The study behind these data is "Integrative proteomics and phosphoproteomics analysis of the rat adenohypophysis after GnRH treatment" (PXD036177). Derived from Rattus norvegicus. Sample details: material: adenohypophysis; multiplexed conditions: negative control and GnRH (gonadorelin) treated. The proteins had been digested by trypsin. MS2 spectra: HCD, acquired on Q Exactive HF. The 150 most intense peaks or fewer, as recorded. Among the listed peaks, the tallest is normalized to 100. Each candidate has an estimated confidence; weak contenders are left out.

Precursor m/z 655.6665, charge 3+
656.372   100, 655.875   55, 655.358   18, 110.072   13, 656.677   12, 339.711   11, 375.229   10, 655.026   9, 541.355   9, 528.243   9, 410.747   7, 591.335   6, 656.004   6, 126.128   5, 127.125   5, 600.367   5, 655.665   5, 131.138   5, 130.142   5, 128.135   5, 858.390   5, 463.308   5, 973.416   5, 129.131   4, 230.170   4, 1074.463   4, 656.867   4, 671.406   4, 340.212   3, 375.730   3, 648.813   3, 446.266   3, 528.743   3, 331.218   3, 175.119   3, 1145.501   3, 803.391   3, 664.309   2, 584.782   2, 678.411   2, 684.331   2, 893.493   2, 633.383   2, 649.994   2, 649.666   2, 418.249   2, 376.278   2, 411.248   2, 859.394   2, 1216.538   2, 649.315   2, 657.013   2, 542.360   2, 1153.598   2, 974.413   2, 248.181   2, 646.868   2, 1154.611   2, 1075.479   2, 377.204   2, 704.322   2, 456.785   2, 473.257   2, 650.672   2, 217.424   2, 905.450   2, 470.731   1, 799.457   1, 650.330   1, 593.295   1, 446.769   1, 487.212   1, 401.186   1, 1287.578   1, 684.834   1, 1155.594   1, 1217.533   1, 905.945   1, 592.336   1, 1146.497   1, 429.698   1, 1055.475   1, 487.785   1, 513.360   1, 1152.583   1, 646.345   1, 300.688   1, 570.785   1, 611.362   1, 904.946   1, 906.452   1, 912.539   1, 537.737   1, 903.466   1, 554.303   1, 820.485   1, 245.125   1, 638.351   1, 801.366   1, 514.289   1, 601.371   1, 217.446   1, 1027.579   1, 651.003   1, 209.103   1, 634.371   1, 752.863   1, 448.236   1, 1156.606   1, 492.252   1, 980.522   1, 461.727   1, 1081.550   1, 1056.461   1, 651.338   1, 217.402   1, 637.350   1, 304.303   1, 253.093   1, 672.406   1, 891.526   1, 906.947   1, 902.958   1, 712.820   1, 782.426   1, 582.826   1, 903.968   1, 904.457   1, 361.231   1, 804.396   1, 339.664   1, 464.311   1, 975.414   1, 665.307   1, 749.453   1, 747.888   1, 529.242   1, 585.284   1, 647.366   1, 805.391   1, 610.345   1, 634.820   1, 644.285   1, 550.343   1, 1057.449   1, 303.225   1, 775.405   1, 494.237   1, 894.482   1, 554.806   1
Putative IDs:
- [+229.1629]-TPIHAAATN[+0.9840]GHSEC[+57.0215]LR - secure
Formula: C79[13C]4H134N25[15N]O27S
Calculated monoisotopic mass: 1963.9737 Da
Mass error: +2.0 ppm
Bond coverage: 12 of 15
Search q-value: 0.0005
Neutral mass: 1963.978 Da
Annotation: 175.119 -> y1; 448.236 -> y3; 664.309 -> y5; 801.366 -> y6; 401.186 -> y6(2+); 858.390 -> y7; 429.698 -> y7(2+); 973.416 -> y8; 487.212 -> y8(2+); 1074.463 -> y9; 537.737 -> y9(2+); 1145.501 -> y10; 1216.538 -> y11; 1287.578 -> y12; 644.285 -> y12(2+); 712.820 -> y13(2+); 331.218 -> b1; 541.355 -> b3; 678.411 -> b4; 339.711 -> b4(2+); 749.453 -> b5; 375.229 -> b5(2+); 820.485 -> b6; 410.747 -> b6(2+); 891.526 -> b7; 446.266 -> b7(2+); 554.303 -> b9(2+); 1056.461 -> y9-18; 487.785 -> b8-18(2+); 303.225 -> a1; 513.360 -> a3; 649.666 -> precursor-18(3+); 655.665 -> precursor(3+); 209.103 -> int(HA); 110.072 -> Imm-H; 230.170 -> whole tag; 126.128 -> reporter; 127.125 -> reporter; 128.135 -> reporter; 129.131 -> reporter; 130.142 -> reporter; 131.138 -> reporter; 340.212 -> b4(2+)+i; 375.730 -> b5(2+)+i; 411.248 -> b6(2+)+i; 446.769 -> b7(2+)+i; 542.360 -> b3+i; 554.806 -> b9(2+)+i; 649.994 -> precursor-18(3+)+i; 650.330 -> precursor-18(3+)+2i; 656.004 -> precursor(3+)+i; 665.307 -> y5+i; 859.394 -> y7+i; 974.413 -> y8+i; 975.414 -> y8+2i; 1146.497 -> y10+i; 1217.533 -> y11+i